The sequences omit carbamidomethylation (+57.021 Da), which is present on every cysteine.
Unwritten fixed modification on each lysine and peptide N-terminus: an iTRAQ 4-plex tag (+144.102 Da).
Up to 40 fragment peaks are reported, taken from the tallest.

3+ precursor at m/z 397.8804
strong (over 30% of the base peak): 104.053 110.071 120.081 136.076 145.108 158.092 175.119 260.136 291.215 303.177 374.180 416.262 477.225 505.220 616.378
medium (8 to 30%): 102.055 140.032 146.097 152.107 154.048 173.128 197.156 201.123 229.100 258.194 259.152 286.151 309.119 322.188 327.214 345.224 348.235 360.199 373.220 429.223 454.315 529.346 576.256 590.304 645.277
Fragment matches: 175.119 = y1; 374.180 = b2; 416.262 = y3; 145.108 = intact tag; 505.220 = b3; 616.378 = y5; 260.136 = b1; 303.177 = y2; 104.053 = M immonium; 477.225 = a3; 158.092 = y1-NH3; 286.151 = y2-NH3; 173.128 = internal SL-CO; 529.346 = y4; 645.277 = b5-H2O; 201.123 = internal SL; 576.256 = b4
Best match: DNMASLIQR
Chance of being right: 99%
Theoretical neutral mass: 1190.6199 Da | Precursor error: -0.5 ppm | Intensity explained: 54% | Backbone bonds with an ion: 8 of 8 | Species: Mus musculus | Observed mass: 1190.619 Da | Residues the ladder does not order: none

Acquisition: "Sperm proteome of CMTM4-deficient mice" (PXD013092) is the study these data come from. The analysed material came from Mus musculus. Conditions of this sample: material: sperm; itraq mix: Cmtm4 knockout and wild type. Proteins were digested with trypsin. The instrument was Q Exactive.